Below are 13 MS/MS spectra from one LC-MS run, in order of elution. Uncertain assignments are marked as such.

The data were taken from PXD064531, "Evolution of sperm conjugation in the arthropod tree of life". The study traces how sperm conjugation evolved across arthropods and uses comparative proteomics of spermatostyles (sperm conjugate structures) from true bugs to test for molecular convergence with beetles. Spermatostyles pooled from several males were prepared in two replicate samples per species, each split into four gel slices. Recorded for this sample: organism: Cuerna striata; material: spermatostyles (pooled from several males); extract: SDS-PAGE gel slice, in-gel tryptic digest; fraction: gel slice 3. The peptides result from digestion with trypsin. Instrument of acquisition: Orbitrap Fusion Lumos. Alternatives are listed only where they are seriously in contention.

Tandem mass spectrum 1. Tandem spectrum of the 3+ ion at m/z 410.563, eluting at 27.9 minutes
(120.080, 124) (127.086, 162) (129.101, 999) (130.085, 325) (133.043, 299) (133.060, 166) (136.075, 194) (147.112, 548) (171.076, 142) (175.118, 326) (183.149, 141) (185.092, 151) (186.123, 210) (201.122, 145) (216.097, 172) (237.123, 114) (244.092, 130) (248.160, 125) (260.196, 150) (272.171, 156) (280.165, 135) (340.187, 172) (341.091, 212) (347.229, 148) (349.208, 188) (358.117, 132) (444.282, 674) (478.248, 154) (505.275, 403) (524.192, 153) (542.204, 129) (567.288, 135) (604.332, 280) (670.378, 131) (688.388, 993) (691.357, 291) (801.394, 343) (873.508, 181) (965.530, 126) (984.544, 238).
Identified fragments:
147.112 → y1
248.160 → y2
349.208 → y3
478.248 → y4
688.388 → y6
873.508 → y8
129.101 → y1-H2O
130.085 → y1-NH3
670.378 → y6-H2O
984.544 → y9-NH3
201.122 → a2
340.187 → PIE internal
Proposed sequence: IDQGKPIETTK, confident

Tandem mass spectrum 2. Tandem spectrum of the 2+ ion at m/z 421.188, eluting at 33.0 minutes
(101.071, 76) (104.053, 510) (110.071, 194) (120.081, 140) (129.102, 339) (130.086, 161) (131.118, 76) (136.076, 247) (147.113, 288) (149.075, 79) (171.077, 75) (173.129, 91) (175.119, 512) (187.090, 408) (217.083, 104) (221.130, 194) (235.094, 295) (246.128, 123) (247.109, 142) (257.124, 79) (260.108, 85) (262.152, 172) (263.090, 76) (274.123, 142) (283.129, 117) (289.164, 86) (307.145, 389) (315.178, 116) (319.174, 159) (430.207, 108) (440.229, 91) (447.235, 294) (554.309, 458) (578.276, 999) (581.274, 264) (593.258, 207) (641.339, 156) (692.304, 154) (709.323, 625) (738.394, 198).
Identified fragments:
175.119 → y1
262.152 → y2
593.258 → y5
221.130 → a2
120.081 → imm(F)
Proposed sequence: TFTDDSR, probable

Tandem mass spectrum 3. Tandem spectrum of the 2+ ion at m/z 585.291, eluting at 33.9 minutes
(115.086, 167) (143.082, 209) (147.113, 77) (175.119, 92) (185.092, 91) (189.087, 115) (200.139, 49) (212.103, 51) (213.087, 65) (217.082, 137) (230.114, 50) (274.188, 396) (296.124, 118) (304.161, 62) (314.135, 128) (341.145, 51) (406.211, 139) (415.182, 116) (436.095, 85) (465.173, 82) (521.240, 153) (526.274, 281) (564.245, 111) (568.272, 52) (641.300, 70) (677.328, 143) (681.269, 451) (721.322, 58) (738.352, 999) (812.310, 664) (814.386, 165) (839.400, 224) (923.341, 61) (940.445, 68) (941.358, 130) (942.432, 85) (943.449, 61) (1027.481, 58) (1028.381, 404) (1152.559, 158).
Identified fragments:
175.119 → y1
304.161 → y2
564.245 → y4
677.328 → y5
814.386 → y6
200.139 → a2
Proposed sequence: QVQHLMEER, probable
Likely co-fragmented peptide: AASEMC[+57.0215]DC[+57.0215]VK, 2+, precursor 585.73. Ions: b2 143.082, y1 147.113, b3 230.114, y3 406.211, y4 521.240, y5 681.269, y6 812.310, y7 941.358, y8 1028.381

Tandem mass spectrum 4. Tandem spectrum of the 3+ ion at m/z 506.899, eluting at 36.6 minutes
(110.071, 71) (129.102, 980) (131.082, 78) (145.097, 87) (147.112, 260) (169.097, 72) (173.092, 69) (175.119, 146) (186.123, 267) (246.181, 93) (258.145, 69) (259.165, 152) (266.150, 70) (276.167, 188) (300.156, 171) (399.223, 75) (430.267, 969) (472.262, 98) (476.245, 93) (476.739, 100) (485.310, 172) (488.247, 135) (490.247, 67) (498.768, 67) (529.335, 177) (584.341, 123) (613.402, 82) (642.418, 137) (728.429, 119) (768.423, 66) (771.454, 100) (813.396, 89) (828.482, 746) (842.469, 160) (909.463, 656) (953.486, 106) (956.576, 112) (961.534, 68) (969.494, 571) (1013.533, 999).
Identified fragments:
175.119 → y1
276.167 → y2
488.247 → y4
131.082 → a2
110.071 → imm(H)
Proposed sequence: SAFEHATTGEPDTR, possible
Likely co-fragmented peptide: GKGEIVPSVK, 2+, precursor 507.30. Ions: y1 147.112, b2 186.123, y2 246.181, y4 430.267, y5 529.335, b6 584.341, y6 642.418, b8 768.423, y8 828.482, y9 956.576

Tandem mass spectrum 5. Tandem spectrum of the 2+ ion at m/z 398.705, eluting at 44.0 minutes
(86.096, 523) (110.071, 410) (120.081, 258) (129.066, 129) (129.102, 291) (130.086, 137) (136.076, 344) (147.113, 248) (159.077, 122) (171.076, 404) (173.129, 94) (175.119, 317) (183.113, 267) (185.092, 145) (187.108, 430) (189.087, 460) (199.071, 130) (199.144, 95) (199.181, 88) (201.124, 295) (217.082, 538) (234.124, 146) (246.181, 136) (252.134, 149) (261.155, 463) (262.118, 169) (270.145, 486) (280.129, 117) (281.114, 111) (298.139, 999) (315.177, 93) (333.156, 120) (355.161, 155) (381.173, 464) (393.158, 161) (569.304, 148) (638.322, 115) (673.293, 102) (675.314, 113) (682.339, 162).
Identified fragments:
147.113 → y1
246.181 → y2
638.322 → y5
159.077 → b2
129.102 → y1-H2O
130.086 → y1-NH3
120.081 → imm(F)
Proposed sequence: SANFMVK, probable

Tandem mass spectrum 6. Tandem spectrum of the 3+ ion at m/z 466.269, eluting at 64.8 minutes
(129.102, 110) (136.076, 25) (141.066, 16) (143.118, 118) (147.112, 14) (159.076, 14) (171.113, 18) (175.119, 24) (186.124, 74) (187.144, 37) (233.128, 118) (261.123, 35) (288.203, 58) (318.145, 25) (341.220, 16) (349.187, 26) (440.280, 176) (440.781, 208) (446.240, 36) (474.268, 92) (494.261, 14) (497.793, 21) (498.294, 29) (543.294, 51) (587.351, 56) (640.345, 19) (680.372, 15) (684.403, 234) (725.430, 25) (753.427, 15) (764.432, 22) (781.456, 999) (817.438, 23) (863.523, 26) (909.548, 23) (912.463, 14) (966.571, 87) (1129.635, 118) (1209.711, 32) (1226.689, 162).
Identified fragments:
175.119 → y1
288.203 → y2
474.268 → y4
587.351 → y5
684.403 → y6
781.456 → y7
909.548 → y8
966.571 → y9
1129.635 → y10
1226.689 → y11
171.113 → b2
764.432 → y7-NH3
143.118 → a2
186.124 → GK internal
233.128 → PY-CO internal
261.123 → PY internal
318.145 → PYG internal
349.187 → YGK internal
446.240 → PYGK internal
494.261 → PPLGE internal
543.294 → PYGKP internal
640.345 → PYGKPP internal
136.076 → imm(Y)
Proposed sequence: GIPYGKPPLGELR, confident

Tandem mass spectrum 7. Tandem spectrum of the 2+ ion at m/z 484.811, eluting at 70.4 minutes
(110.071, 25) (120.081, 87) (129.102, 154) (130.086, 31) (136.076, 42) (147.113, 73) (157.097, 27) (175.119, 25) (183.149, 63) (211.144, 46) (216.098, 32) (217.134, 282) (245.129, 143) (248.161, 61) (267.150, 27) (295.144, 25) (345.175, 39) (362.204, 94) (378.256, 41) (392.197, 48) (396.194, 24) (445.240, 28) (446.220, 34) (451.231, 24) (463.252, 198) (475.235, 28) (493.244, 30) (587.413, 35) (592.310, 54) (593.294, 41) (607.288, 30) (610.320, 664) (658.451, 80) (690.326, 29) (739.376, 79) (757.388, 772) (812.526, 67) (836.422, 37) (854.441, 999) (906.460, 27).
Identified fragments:
147.113 → y1
587.413 → y5
658.451 → y6
378.256 → y7^2+
812.526 → y8
157.097 → b2
130.086 → y1-NH3
129.102 → a2
Proposed sequence: GVGPALTIIK, probable
Likely co-fragmented peptide: IPFFTNTK, 2+, precursor 484.27. Ions: b2 211.144, y2 248.161, y3 362.204, y4 463.252, y5 610.320, y6 757.388, y7 854.441

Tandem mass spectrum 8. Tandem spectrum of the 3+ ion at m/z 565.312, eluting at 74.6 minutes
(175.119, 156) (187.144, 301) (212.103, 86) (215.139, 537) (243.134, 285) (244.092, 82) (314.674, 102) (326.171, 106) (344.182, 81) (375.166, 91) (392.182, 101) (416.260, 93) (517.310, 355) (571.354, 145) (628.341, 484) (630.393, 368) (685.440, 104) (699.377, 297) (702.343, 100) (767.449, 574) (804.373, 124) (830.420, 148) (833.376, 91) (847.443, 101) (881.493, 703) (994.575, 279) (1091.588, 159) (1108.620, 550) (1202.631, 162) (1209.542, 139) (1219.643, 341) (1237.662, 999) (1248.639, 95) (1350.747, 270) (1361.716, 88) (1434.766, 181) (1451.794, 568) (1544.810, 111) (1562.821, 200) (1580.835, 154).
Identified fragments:
175.119 → y1
416.260 → y3
517.310 → y4
630.393 → y5
767.449 → y6
881.493 → y7
994.575 → y8
1108.620 → y9
1237.662 → y10
1350.747 → y11
1451.794 → y12
1580.835 → y13
243.134 → b2
344.182 → b3
1091.588 → y9-NH3
1219.643 → y10-H2O
1434.766 → y12-NH3
1562.821 → y13-H2O
326.171 → b3-H2O
215.139 → a2
244.092 → EN internal
Proposed sequence: IETIENLNHLTQLR, confident
Likely co-fragmented peptide: VEYVPNYMAPEVQR, 3+, precursor 565.61. Ions: b3 392.182, y5 628.341, y6 699.377, b6 702.343, y7 830.420

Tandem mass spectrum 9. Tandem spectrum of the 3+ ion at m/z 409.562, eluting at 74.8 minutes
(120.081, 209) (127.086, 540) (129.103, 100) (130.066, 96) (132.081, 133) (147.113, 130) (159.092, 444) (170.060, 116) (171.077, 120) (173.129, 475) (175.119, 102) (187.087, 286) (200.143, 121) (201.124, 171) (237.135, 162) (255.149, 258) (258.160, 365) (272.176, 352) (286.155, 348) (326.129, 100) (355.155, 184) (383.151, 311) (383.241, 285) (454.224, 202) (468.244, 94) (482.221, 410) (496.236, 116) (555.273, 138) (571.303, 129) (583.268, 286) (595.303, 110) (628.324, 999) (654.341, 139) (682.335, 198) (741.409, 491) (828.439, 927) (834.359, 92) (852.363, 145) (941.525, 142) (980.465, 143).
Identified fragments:
147.113 → y1
383.241 → y3
571.303 → y5
628.324 → y6
741.409 → y7
828.439 → y8
941.525 → y9
286.155 → b2
129.103 → y1-H2O
258.160 → a2
173.129 → LS-CO internal
201.124 → LS internal
237.135 → HV internal
326.129 → GMH internal
383.151 → GGMH internal
159.092 → imm(W)
Proposed sequence: VWLSLGGMHVK, confident

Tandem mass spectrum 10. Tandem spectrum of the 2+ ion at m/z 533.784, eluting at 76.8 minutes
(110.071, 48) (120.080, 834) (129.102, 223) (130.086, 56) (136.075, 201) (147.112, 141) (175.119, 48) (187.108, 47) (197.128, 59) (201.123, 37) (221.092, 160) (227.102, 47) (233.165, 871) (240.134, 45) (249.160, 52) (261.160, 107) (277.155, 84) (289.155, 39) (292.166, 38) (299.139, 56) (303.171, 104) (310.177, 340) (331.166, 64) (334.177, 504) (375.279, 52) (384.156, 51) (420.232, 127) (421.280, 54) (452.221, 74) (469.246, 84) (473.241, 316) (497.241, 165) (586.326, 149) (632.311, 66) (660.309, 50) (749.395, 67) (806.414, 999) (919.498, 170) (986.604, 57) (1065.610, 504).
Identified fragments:
147.112 → y1
310.177 → y2
473.241 → y3
586.326 → y4
749.395 → y5
806.414 → y6
919.498 → y7
261.160 → b2
129.102 → y1-H2O
130.086 → y1-NH3
292.166 → y2-H2O
233.165 → a2
221.092 → GY internal
249.160 → YL-CO internal
277.155 → YL internal
334.177 → IGY internal
497.241 → GYLY internal
120.080 → imm(F)
136.075 → imm(Y)
Proposed sequence: FIGYLYYK, confident

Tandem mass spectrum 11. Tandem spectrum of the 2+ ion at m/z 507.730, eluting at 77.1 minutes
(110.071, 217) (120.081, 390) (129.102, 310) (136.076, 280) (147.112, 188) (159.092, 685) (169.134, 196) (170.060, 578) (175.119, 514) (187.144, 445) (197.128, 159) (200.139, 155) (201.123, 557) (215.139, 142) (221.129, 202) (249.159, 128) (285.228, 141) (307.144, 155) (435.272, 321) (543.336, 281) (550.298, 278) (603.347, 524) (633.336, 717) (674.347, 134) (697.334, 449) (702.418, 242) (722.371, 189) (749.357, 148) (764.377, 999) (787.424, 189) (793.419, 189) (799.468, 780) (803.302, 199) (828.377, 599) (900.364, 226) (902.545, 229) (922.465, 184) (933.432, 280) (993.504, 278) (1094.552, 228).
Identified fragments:
175.119 → y1
435.272 → y3
550.298 → y4
697.334 → y5
828.377 → y6
633.336 → y5-CH4SO
764.377 → y6-CH4SO
120.081 → imm(F)
159.092 → imm(W)
Proposed sequence: WMM[+15.9949]DFIR, confident

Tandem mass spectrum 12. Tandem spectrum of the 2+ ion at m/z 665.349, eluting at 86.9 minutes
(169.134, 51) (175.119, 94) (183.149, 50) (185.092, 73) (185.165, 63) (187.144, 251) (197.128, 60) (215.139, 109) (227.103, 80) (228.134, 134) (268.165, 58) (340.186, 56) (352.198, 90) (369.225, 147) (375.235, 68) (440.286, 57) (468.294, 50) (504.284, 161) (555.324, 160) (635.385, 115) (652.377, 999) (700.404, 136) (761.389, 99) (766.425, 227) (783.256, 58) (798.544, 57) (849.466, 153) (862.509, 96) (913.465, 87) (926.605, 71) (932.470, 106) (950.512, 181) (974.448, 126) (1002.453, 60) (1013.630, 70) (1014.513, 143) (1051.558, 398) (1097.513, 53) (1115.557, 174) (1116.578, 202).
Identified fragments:
175.119 → y1
375.235 → y3
635.385 → y5
766.425 → y6
913.465 → y7
1014.513 → y8
1115.557 → y9
215.139 → b2
849.466 → y7-CH4SO
950.512 → y8-CH4SO
1051.558 → y9-CH4SO
197.128 → b2-H2O
187.144 → a2
Proposed sequence: TLTTM[+15.9949]MFILSR, probable

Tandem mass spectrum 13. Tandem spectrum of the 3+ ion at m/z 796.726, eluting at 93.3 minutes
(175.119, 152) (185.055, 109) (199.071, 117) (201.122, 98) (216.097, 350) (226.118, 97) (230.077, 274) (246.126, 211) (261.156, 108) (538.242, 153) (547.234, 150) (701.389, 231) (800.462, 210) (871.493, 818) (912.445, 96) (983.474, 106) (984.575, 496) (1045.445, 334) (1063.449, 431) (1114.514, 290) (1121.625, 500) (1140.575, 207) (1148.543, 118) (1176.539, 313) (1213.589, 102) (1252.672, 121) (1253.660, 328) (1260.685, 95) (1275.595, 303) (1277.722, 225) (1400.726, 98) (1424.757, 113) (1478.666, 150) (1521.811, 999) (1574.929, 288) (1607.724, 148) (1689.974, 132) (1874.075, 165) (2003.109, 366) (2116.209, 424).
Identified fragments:
175.119 → y1
701.389 → y6
800.462 → y7
871.493 → y8
984.575 → y9
1121.625 → y10
1252.672 → y11
1424.757 → y13
1521.811 → y14
216.097 → b2
199.071 → b2-NH3
230.077 → ND internal
538.242 → PTAMH internal
Proposed sequence: SQSSNDTFPTAMHIAVAVEINR, probable